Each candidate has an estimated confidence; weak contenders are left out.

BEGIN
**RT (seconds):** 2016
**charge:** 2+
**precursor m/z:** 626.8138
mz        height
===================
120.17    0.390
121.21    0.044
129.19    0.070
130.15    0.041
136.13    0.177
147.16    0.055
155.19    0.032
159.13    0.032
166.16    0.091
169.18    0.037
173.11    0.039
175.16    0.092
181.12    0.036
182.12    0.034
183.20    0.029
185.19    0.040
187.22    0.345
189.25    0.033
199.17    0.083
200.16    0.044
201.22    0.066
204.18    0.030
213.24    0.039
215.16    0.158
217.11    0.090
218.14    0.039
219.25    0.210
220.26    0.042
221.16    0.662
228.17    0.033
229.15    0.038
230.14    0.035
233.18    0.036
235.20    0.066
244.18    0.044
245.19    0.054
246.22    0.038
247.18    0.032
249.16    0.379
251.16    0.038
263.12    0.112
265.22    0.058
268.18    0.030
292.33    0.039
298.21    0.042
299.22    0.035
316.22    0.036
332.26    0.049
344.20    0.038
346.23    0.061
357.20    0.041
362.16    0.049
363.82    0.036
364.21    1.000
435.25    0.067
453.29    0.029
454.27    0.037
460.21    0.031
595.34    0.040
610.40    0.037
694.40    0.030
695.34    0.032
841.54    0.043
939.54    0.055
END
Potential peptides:
* ESVPFVDFQGK (prob. 90%)
Modifications: none | Theoretical neutral mass: 1251.6136 Da | Precursor error: -0.4 ppm | Matched intensity: 21% | Bonds covered: 5 of 10 | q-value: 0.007 | Measured neutral mass: 1251.613 Da | Stretches of unproven order: E1-S2, P4-F8
Fragment ions: 120.17 = imm. F, 129.19 = y1-H2O+, 147.16 = y1+, 187.22 = y2-NH3+, 189.25 = a2+, 199.17 = b2-H2O+, 204.18 = y2+, 217.11 = b2+, 298.21 = b3-H2O+, 316.22 = b3+, 332.26 = y3+

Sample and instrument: The sample comes from Apis mellifera. The protease here was trypsin. Instrument: Orbitrap Exploris 240 (fragmentation by HCD). Fragments were measured at unit resolution, so match them within 0.5 m/z.